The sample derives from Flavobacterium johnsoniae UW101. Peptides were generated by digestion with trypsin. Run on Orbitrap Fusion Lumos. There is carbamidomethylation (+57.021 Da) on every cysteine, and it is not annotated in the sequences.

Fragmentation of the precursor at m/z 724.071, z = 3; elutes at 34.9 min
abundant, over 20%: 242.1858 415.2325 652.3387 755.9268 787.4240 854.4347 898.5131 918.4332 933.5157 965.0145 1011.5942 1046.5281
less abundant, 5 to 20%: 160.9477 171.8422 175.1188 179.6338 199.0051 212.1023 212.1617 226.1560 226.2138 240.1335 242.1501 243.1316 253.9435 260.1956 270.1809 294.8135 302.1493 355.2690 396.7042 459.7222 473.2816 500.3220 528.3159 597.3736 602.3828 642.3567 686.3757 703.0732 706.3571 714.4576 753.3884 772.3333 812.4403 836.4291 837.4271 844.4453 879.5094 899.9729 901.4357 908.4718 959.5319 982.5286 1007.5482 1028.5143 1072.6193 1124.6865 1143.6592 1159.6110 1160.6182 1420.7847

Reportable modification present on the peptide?
Yes. What should be reported: oxidation on M14.

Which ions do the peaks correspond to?
y2 +IK	260.1956
y6	706.3571
y8 +PD	918.4332
y8(2+)	459.7222
y9 +K	1046.5281
y10 +L	1159.6110
y14(2+)	787.4240
y15(2+) +N	844.4453
y16(2+) +Q	908.4718
y17(2+) +L	965.0145
y18(3+) +K	686.3757
b2 +IK	242.1858
b3 +L	355.2690
b5 +QN	597.3736
b8 +PGF	898.5131
b9 +L	1011.5942
b10 +L	1124.6865
y6-64	642.3567
y8-64	854.4347
y9-64	982.5286
y9-18	1028.5143
y15-64(2+)	812.4403
internal PGF	302.1493
internal PGFL	415.2325
internal PGFLL	528.3159
y10+i	1160.6182

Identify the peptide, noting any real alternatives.
IKLQNPGFLLKPDM[Oxidation]NANIK - firm, 99%